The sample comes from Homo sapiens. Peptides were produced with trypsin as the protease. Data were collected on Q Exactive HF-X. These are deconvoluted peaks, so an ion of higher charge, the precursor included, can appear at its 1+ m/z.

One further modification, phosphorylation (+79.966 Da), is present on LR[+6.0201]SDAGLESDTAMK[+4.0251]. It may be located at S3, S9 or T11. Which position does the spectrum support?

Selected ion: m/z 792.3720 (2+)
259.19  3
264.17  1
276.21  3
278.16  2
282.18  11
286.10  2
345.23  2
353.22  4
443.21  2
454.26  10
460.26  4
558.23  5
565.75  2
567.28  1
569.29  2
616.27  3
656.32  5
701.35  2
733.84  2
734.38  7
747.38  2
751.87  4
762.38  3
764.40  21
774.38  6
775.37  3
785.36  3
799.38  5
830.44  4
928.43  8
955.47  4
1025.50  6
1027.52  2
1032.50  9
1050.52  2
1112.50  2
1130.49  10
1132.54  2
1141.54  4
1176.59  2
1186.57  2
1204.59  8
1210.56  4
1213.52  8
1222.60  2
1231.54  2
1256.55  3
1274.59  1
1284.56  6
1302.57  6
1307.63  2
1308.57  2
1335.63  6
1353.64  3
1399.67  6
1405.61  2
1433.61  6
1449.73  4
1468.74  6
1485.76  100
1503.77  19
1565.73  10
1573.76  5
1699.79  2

S3 bears the modification, and the peptide is LR[+6.0201]S[+79.9663]DAGLESDTAMK[+4.0251]. Take b4 at 558.23, y6 at 656.32 and b8 at 928.43: this evidence fits S3 and not S9. y4 at 454.26, b8 at 928.43 and b10 at 1130.49: consistent with S3, not with T11.

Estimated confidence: 99%
Explained peaks: 259.19 -> b2-NH3 | 264.17 -> y2-H2O | 276.21 -> b2 | 282.18 -> y2 | 345.23 -> b3-H3PO4 | 353.22 -> y3 | 443.21 -> b3 | 454.26 -> y4 | 460.26 -> b4-H3PO4 | 558.23 -> b4 | 565.75 -> b10++ | 567.28 -> b11-H3PO4++ | 569.29 -> y5 | 616.27 -> b11++ | 656.32 -> y6 | 785.36 -> y7 | 799.38 -> b7 | 830.44 -> b8-H3PO4 | 928.43 -> b8 | 955.47 -> y9 | 1032.50 -> b10-H3PO4 | 1130.49 -> b10 | 1141.54 -> y11 | 1204.59 -> b12-H3PO4 | 1210.56 -> y12-H3PO4 | 1213.52 -> b11-H2O | 1231.54 -> b11 | 1284.56 -> b12-H2O | 1302.57 -> b12 | 1335.63 -> b13-H3PO4 | 1405.61 -> a13 | 1433.61 -> b13